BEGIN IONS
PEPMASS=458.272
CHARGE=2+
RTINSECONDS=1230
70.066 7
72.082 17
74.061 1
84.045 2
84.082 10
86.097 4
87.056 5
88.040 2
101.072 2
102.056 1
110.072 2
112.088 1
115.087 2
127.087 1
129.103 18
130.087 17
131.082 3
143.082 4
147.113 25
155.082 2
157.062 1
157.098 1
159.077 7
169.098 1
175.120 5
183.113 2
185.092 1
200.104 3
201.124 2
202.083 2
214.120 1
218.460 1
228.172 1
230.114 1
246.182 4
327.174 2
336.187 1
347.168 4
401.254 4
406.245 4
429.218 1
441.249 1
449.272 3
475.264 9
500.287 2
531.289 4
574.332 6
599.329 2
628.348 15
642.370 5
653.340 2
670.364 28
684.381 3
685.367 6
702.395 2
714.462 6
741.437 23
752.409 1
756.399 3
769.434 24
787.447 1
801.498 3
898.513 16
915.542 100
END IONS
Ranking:
  NSARIGAVK, probability 99%
PTMs: none; Calculated mass: 914.5298 Da; Intensity explained: 70%; Bonds covered: 6 of 8; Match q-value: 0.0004; Taxon: Homo sapiens; Residues the ladder does not order: A3-R4, I5-G6
Peak labels: 72.08 [immonium V]; 84.08 [immonium K-17]; 86.10 [immonium L/I]; 87.06 [a1]; 112.09 [immonium R-17]; 129.10 [y1-18]; 130.09 [y1-17]; 147.11 [y1]; 202.08 [b2]; 228.17 [y2-18]; 246.18 [y2]; 327.17 [b7-17^2]; 401.25 [y8^2]; 429.22 [b4]; 449.27 [parent-18^2]; 599.33 [b6]; 642.37 [a7]; 653.34 [b7-17]; 670.36 [b7]; 714.46 [y7]; 741.44 [a8]; 752.41 [b8-17]; 769.43 [b8]; 801.50 [y8]; 915.54 [parent]

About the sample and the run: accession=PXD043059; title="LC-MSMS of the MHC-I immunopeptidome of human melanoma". The sample was prepared from Homo sapiens. Experimental condition: extract: MHC class I immunoprecipitated peptides. Which protease was used? None; the peptides were measured undigested. MS instrument: orbitrap.